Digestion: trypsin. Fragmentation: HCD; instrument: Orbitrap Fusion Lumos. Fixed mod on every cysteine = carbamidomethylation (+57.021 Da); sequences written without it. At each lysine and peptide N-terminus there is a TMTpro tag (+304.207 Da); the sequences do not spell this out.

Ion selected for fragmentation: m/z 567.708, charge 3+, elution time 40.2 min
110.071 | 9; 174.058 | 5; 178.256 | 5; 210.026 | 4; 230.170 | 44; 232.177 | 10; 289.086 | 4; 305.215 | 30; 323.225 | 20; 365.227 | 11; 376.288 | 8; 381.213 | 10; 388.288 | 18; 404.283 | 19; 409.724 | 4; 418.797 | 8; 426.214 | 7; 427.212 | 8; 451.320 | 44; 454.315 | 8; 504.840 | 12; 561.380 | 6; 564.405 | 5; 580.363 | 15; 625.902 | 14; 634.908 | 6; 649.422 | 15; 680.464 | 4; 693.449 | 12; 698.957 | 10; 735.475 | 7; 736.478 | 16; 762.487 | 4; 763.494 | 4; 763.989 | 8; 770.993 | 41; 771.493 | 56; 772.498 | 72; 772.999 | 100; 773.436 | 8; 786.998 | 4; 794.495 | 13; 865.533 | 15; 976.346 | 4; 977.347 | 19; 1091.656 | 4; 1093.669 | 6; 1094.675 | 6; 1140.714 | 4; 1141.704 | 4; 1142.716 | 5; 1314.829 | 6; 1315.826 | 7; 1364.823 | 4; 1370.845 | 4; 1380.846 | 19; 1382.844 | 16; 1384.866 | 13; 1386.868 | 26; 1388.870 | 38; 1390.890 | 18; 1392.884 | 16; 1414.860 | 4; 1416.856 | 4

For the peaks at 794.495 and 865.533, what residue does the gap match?
The separation is 71.038, consistent with alanine (A) at residue mass 71.037.

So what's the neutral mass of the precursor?
Evaluating 3 × (m/z − 1.00728) gives 1700.102 Da.

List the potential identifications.
VKATLEK 99%

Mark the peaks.
cleaved tag 305.215
a1 376.288
b1 404.283
b2²⁺ 418.797
y1 451.320
b3²⁺ 454.315
b4²⁺ 504.840
b5²⁺ 561.380
y2 580.363
b6²⁺ 625.902
y6²⁺ 649.422
y3 693.449
y4 794.495
y5 865.533

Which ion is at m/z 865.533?
m/z 865.533 corresponds to y5, i.e. the last 5 residues (ATLEK), charge 1+.

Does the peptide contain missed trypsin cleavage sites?
1 (after K2).